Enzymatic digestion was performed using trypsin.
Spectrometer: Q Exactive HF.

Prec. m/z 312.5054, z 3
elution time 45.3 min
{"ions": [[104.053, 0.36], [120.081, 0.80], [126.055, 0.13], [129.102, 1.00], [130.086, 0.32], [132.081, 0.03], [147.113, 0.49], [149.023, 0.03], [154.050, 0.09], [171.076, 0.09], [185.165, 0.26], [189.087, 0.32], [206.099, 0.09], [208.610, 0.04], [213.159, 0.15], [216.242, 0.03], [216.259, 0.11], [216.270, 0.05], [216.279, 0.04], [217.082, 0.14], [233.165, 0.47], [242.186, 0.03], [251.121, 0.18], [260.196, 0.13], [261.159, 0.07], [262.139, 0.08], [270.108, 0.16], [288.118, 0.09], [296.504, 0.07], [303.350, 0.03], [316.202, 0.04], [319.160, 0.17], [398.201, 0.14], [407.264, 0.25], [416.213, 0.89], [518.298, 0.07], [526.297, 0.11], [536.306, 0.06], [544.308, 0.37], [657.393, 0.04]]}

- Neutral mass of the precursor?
  It is 934.494 Da, since (m/z − 1.00728) × 3 gives that value.

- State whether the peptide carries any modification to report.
  None.

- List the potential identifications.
  MFIKPGDK
Posterior probability: 99%
Other candidates: none found

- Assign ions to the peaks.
  Imm-M 104.053, Imm-F 120.081, y1-H2O 129.102, y1-NH3 130.086, y1 147.113, y4++ 208.610, int(FI-CO) 233.165, int(IK) 242.186, a2 251.121, int(FI) 261.159, y2 262.139, int(PGD) 270.108, y3 319.160, y4-H2O 398.201, y4 416.213, y5-H2O 526.297, y5 544.308, y6 657.393

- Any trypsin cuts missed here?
  None.

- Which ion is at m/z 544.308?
  Peak at m/z 544.308, assigned y5: the last 5 residues (KPGDK), charge 1+.

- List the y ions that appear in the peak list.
  y1, y2, y3, y4, y5 and y6.